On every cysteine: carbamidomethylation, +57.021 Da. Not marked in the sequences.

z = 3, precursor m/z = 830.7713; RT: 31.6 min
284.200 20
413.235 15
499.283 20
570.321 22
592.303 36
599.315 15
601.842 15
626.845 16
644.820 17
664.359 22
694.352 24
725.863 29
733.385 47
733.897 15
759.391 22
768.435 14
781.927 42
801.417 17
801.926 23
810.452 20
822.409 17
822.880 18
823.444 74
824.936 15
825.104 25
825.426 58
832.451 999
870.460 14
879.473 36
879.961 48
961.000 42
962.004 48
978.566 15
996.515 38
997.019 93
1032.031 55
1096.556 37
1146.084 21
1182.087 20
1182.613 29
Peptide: KAVEAAYGVTIVSVNTMNVRPDR
Assignment confidence: 0.90
Chemical formula: C107H180N32O34S | Theoretical neutral mass: 2489.3060 Da | Bonds covered: 9 of 22 | Measured neutral mass: 2489.292 Da | Order not fixed by the main ion series: K1-A2, G8-V9, T10-I11, S13-R23
Peak assignments:
* 499.283 = b5
* 570.321 = b6
* 592.303 = y10-H2O 2+
* 601.842 = b12 2+
* 644.820 = y11 2+
* 694.352 = y12 2+
* 733.385 = b7
* 801.417 = y14 2+
* 801.926 = y14 2+ M+1
* 825.104 = prec-NH3 3+
* 870.460 = y16-H2O 2+
* 879.473 = y16 2+
* 961.000 = y17 2+
* 996.515 = y18 2+
* 1032.031 = y19 2+
* 1096.556 = y20 2+
* 1146.084 = y21 2+

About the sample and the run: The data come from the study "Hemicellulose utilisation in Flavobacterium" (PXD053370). Source organism: Flavobacterium sp. F52. Cultures harvested at mid-late growth, lysed by boiling in LDS buffer, single SDS-PAGE gel band excised, reduced/alkylated, trypsin digested; nanoLC-ESI-MS/MS on Orbitrap Fusion, 60 min gradient, 25 cm column; MaxQuant LFQ. The sample: strain: DSM2064 (UW101); material: whole cells; medium: minimal A medium with xyloglucan. The proteins underwent trypsin digestion. Mass spectrometer used: Orbitrap Fusion.